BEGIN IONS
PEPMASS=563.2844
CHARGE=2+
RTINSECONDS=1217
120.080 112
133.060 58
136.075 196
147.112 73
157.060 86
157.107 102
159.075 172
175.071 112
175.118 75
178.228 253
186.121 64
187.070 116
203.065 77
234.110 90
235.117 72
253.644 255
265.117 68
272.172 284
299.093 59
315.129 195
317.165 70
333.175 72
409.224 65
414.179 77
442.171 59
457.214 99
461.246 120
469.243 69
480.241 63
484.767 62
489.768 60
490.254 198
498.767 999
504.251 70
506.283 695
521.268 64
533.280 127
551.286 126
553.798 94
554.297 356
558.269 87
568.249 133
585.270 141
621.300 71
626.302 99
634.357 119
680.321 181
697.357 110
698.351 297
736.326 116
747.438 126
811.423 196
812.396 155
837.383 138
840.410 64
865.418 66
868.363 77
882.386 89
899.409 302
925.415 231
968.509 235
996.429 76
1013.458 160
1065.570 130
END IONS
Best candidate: GEQLIQM(ox)YK [99%]
Elemental formula: C49H80N12O16S; Theoretical neutral mass: 1124.5536 Da; Precursor error: +0.6 ppm; Matched intensity: 20%; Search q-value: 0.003; From protein: Uncharacterized protein (I4F81_005393, A0ACC3BYP7); Residues: 166-174
Fragment annotation:
imm(Y)	136.08
y1	147.11
a2	159.08
b2	187.07
b3	315.13
y3	457.21
y4-CH4SO	521.27
y4-NH3	568.25
y4	585.27
y5-CH4SO	634.36
y5	698.35
y6-CH4SO	747.44
y6	811.42

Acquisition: Sampled organism(s): Pyropia haitanensis. The study asks how the intertidal red alga Neoporphyra haitanensis responds at the protein level to desiccation and rehydration cycling. Thalli were air-dried to set relative water contents and then rehydrated. These runs compare fully hydrated thalli with thalli dried to 5% relative water content, using label-free proteomics. The sample: material: thalli; treatment: desiccation to 5% relative water content. Proteolysis was carried out with trypsin. For these measurements the instrument was Orbitrap Fusion Lumos and fragmentation was done by HCD.